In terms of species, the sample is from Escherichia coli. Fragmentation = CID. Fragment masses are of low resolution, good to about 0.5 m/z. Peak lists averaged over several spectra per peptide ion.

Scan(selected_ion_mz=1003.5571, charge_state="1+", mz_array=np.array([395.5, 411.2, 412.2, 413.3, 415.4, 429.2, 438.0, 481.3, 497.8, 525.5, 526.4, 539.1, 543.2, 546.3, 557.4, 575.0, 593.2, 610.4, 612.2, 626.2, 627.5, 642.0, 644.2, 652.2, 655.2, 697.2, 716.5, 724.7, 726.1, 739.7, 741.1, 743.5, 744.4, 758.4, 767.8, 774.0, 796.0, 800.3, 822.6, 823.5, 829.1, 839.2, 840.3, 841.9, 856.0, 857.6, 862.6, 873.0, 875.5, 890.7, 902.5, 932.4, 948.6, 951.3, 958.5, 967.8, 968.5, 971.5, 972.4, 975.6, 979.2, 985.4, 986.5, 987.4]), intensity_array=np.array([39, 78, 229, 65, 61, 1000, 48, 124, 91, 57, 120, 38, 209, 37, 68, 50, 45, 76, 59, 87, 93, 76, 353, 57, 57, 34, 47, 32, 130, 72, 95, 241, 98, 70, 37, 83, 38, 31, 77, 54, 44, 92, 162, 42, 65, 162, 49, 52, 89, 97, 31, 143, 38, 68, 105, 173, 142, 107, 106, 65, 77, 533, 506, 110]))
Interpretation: FIVTNPNAK
Confidence: near certain, 99%
Molecular formula: C46H74N12O13
Protein's organism: Escherichia coli
Annotated peaks:
mz,ion
429.2,y4
543.2,y5
626.2,y6-H2O
644.2,y6
743.5,y7
744.4,y7 isotope
857.6,b8
985.4,parent-H2O